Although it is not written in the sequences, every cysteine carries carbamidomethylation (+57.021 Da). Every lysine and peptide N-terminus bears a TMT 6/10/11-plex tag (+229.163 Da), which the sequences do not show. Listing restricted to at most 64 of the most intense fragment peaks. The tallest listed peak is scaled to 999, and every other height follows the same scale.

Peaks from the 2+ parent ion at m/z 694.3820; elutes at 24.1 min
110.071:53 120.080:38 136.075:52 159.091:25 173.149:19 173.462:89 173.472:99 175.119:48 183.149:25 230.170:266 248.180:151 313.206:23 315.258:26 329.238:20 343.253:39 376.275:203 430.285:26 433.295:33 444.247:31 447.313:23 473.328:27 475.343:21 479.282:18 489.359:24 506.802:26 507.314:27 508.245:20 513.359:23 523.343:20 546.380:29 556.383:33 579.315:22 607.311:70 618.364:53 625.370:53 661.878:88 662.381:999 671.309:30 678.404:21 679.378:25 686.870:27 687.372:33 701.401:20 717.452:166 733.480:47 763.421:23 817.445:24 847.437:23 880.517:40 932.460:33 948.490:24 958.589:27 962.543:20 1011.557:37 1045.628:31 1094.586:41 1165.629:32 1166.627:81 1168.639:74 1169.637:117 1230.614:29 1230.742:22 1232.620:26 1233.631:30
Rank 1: M[Oxidation]MYPLMK
Chance of being right: 85%
Alternatives: MM[Oxidation]YPLMK (5%)
The fragments leave the site open.
Modified residues: oxidation on M1
Chemical formula: C57[13C]8H108N10[15N]2O14S3
Calculated mass: 1386.7479 Da
Share of listed intensity explained: 50%
Backbone bonds with an ion: 5 of 6
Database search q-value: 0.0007
Species: Chaetomium thermophilum
Order taken from the database: P4-L5
Fragment matches (top candidate): 376.275 -> y(1) +K; 507.314 -> y(2) +M; 717.452 -> y(4) +PL; 880.517 -> y(5) +Y; 1011.557 -> y(6) +M; 508.245 -> b(2) +M[Oxidation]M; 671.309 -> b(3) +Y; 444.247 -> b(2)-CH4SO; 607.311 -> b(3)-CH4SO; 817.445 -> b(5)-CH4SO; 948.490 -> b(6)-CH4SO; 662.381 -> p-CH4SO++; 136.075 -> immonium Y; 230.170 -> tag ion

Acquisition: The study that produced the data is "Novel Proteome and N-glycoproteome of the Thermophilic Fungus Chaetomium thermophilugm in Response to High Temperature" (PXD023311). Species of origin: Thermochaetoides thermophila. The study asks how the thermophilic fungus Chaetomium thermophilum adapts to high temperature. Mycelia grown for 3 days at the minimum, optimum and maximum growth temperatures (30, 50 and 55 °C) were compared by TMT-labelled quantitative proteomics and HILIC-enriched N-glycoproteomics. Experimental condition: strain: CGMCC 3.17990; material: mycelium; medium: CCM medium; time: 3 days growth; temperature: 30, 50 and 55 °C mixed in one TMT set; fraction: 8. Cleavage enzyme: trypsin. How were the spectra acquired? On Q Exactive Plus, using HCD.